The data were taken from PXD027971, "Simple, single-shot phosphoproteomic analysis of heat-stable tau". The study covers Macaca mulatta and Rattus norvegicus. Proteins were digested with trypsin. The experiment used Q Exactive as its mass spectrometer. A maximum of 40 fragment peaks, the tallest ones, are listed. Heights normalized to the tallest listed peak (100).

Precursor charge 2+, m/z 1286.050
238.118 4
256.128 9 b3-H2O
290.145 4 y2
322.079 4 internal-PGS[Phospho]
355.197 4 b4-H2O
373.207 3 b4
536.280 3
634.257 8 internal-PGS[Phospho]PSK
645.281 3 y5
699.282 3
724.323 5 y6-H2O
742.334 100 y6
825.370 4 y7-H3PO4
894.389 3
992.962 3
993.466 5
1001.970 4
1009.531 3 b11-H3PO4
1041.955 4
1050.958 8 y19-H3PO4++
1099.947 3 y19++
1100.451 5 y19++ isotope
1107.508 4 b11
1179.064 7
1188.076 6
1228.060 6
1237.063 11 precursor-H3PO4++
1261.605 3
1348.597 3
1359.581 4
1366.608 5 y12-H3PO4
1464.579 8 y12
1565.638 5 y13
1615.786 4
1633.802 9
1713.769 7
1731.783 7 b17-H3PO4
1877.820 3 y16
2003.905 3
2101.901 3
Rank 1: ATTVPGS[Phospho]PSKTPEEVST[Phospho]PPEEDR
Est. probability: 80%
Could also be: anything else - 20%
Precursor neutral mass: 2570.085 Da